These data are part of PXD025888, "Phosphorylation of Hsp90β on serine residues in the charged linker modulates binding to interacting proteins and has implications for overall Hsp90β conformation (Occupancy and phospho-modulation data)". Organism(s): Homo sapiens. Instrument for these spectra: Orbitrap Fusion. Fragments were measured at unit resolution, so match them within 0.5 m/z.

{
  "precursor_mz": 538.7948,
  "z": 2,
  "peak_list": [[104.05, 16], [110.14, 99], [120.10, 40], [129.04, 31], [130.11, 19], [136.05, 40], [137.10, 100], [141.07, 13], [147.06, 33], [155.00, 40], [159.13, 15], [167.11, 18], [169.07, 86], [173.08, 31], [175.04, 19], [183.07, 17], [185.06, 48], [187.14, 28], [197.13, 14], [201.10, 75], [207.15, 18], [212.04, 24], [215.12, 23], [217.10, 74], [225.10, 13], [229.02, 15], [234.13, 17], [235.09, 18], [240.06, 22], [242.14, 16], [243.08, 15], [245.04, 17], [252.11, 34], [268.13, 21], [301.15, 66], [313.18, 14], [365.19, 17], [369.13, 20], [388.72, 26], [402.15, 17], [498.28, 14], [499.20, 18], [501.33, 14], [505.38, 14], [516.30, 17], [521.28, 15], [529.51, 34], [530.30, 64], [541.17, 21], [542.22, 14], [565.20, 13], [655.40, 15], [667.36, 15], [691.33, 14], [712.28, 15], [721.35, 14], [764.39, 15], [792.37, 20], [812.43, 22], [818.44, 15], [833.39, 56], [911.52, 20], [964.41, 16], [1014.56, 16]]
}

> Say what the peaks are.
155.00 y1 +K(+8), 268.13 y2 +L, 369.13 y3 +T, 498.28 y4 +E, 712.28 y6 +VD, 252.11 b2 +HN, 365.19 b3 +I, 137.10 y1-H2O, 234.13 b2-H2O, 235.09 b2-NH3, 691.33 b6-NH3, 792.37 b7-NH3, 529.51 prec-H2O++

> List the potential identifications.
  HNIVDETLK(+8): confident

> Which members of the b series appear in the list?
b2 and b3.